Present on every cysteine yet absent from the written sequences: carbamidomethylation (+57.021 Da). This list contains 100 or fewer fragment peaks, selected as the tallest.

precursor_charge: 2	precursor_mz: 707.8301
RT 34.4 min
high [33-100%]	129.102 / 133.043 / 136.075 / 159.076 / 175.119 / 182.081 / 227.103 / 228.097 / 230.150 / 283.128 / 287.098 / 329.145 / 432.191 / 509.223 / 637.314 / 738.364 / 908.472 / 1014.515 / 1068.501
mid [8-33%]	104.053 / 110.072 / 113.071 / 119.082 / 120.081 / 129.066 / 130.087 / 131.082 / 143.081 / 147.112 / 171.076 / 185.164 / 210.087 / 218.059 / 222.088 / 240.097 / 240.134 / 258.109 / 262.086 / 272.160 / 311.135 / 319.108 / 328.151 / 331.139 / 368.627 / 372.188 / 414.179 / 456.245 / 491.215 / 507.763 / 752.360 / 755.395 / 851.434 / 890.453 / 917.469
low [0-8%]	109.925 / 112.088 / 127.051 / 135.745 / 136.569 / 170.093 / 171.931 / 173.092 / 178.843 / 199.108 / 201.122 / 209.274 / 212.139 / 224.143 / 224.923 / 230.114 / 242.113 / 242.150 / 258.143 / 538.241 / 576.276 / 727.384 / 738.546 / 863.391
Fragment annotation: {"182.081": "y1 +Y", "283.128": "y2 +T", "509.223": "y4 +PE", "637.314": "y5 +K", "738.364": "y6 +T", "908.472": "y8 +GL", "1068.501": "y9 +C", "159.076": "b2 +AS", "491.215": "y4-18", "890.453": "y8-18", "576.276": "y10-18^2", "228.097": "b3-18", "329.145": "b4-18", "131.082": "a2", "272.160": "int GLT", "319.108": "int TCG", "328.151": "int PET", "432.191": "int TCGL", "456.245": "int TKPE", "133.043": "C(cam) immonium", "136.075": "Y immonium"}
Sequence: ASSTCGLTKPETY
ID confidence: near certain
Calculated monoisotopic mass: 1413.6446 Da | Explained intensity: 48% | Precursor neutral mass: 1413.646 Da | Specificity: one end was not made by the enzyme

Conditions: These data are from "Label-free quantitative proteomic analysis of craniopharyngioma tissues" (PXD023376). Organism of origin: Homo sapiens. Sample conditions: material: tumor tissue; clinical group: adamantinomatous craniopharyngioma. Protease: trypsin. Spectra from Q Exactive Plus, fragmentation method HCD.